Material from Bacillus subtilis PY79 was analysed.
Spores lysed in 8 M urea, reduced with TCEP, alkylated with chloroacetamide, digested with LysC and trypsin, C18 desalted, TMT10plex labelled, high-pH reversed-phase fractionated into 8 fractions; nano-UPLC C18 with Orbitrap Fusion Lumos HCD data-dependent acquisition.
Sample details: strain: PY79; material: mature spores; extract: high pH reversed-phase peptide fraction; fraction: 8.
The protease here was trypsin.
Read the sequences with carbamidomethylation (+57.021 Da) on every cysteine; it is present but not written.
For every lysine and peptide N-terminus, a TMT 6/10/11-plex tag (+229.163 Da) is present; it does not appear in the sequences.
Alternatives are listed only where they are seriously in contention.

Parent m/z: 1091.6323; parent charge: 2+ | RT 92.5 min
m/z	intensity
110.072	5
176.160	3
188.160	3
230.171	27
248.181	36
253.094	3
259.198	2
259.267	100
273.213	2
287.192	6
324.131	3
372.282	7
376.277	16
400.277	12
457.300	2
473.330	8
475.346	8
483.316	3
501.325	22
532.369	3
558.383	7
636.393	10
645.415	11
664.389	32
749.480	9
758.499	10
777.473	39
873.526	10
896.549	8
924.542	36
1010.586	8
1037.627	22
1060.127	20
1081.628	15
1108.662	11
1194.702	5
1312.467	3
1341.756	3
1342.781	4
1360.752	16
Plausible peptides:
1. GLTYLFIAHDLSM(ox)VK (confidence 90%)
Elemental formula: C96[13C]8H166N20[15N]2O26S
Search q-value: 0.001
Protein: Oligopeptide transport ATP-binding protein OppF (oppF, P24137)
Order taken from the database: H9-D10, L11-M13
Fragment ions: imm(H) (110.072); tag ion (230.171); internal HD (253.094); a1 (259.198); b1 (287.192); internal AHD (324.131); a2 (372.282); y1 (376.277); b2 (400.277); a3 (473.330); y2 (475.346); b3-H2O (483.316); b3 (501.325); y3-CH4SO (558.383); a4 (636.393); y4-CH4SO (645.415); b4 (664.389); a5 (749.480); y5-CH4SO (758.499); b5 (777.473); y6-CH4SO (873.526); a6 (896.549); b6 (924.542); y7-CH4SO (1010.586); b7 (1037.627); y8-CH4SO (1081.628); b8 (1108.662); y9-CH4SO (1194.702); b10 (1360.752)